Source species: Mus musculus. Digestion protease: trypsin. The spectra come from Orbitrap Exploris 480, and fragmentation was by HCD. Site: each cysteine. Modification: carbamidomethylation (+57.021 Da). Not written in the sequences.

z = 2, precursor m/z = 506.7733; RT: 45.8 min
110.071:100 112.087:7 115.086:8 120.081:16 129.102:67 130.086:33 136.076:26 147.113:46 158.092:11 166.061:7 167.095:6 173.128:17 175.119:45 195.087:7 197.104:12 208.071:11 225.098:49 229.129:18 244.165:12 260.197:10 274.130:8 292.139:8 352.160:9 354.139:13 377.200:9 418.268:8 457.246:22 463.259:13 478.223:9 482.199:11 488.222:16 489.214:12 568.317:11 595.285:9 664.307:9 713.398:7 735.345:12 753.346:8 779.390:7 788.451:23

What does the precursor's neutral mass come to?
That works out to 1011.532 Da: (m/z − 1.00728) × 2.

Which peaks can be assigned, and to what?
y_1 +K 147.113
y_2 +L 260.197
y_4 +SA 418.268
y_7 +EQL 788.451
y_8++ +H 463.259
b_2 +SH 225.098
b_3 +E 354.139
b_4 +Q 482.199
b_5 +L 595.285
b_7 +SA 753.346
y_1-H2O 129.102
y_1-NH3 130.086
b_6-H2O 664.307
b_7-H2O 735.345
a_2 197.104
imm(H) 110.071

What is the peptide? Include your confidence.
SHEQLSALK
Assignment confidence: confident, 99%

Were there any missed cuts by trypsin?
Missed cleavages: none.